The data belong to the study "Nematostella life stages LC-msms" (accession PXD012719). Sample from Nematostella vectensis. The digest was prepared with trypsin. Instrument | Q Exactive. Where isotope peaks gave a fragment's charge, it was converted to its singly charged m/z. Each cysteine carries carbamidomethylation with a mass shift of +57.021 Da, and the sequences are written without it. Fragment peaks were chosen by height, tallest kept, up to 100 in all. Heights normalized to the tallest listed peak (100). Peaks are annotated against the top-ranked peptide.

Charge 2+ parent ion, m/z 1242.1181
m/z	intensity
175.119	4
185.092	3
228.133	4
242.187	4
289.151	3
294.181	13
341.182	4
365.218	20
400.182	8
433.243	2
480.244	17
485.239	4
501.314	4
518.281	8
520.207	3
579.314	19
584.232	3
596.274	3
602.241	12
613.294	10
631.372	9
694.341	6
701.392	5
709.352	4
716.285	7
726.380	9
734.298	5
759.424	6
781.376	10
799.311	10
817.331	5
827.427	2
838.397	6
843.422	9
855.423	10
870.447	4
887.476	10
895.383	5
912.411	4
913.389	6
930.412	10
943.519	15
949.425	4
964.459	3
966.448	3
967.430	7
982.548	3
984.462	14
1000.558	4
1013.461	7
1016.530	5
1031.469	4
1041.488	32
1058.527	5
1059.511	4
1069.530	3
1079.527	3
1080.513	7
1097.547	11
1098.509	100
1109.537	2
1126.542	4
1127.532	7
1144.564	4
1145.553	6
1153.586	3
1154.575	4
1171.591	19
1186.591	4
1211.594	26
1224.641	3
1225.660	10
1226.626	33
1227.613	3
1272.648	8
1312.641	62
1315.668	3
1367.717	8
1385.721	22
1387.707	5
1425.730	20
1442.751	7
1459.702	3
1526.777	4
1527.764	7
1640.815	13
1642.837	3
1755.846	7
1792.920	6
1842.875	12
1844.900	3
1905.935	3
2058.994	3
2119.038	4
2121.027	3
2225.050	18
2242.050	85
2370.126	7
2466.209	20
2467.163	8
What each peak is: 185.092 internal-PS, 242.187 b2, 294.181 y2, 365.218 y3, 400.182 internal-PSSQ, 480.244 y4, 579.314 y5, 602.241 internal-PSSQSD, 694.341 y6, 781.376 y7, 843.422 b8, 1041.488 y9, 1098.509 y10, 1153.586 b11-H2O, 1154.575 b11-NH3, 1171.591 b11, 1211.594 y11, 1272.648 b12, 1312.641 y12, 1367.717 b13-H2O, 1385.721 b13, 1425.730 y13, 1442.751 b14, 1526.777 y14, 1640.815 y15, 1755.846 y16, 1842.875 y17, 2119.038 b20, 2242.050 y21
Top candidate: LKPSSQSDNTITLGPYSDVDAFK
Confidence in the match: confident
Calculated monoisotopic mass: 2482.2227 Da; Error: -0.4 ppm; Share of listed intensity explained: 56%; Backbone bonds with an ion: 16 of 22; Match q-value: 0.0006; From protein: Dolichyl-diphosphooligosaccharide--protein glycosyltransferase subunit 1 (NEMVEDRAFT_v1g241029, A7RVR9); Species: Nematostella vectensis; Residues whose order the peaks leave open: L1-K2, P3-Q6, P15-Y16, F22-K23